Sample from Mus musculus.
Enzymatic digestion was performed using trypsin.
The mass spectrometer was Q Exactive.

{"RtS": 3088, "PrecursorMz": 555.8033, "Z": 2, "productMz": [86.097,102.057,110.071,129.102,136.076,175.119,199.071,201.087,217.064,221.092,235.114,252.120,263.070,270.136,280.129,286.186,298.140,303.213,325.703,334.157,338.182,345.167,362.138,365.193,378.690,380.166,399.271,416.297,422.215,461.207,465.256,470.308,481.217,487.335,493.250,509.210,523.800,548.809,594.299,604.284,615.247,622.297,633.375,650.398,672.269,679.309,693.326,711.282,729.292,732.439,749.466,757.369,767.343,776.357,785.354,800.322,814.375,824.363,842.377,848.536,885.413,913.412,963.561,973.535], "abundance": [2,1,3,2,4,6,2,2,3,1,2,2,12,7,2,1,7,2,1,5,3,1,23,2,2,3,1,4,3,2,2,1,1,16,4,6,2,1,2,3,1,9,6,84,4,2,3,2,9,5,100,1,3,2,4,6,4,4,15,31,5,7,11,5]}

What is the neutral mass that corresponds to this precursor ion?
It comes to 1109.592 Da, via (m/z − 1.00728) × 2.

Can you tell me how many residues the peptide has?
The peptide has 9 residues.

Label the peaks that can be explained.
749.466 [y6] | 650.398 [y5] | 848.536 [y7] | 362.138 [b3] | 487.335 [y4] | 263.070 [b2] | 963.561 [y8] | 298.140 [b3-CH4SO] | 175.119 [y1] | 633.375 [y5-NH3] | 732.439 [y6-NH3] | 136.076 [Imm-Y] | 416.297 [y3] | 199.071 [b2-CH4SO] | 303.213 [y2] | 461.207 [b4] | 523.800 [prec-CH4SO++] | 86.097 [Imm-L/I] | 470.308 [y4-NH3] | 286.186 [y2-NH3] | 325.703 [y5++] | 399.271 [y3-NH3]

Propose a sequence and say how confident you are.
1) M(ox)DVVYALKR - 99%

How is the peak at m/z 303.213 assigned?
The ion at m/z 303.213 is y2, corresponding to the last 2 residues (KR), charge 1+.

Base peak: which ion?
That peak, m/z 749.466, is y6: the last 6 residues (VYALKR), charge 1+.

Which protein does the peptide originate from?
Histone H4 (H4c1, P62806), residues 85 to 93; it is shared, with other genes numbering 1.

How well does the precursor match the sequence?
Calculation gives m/z 555.8024, hence an error of +1.6 ppm.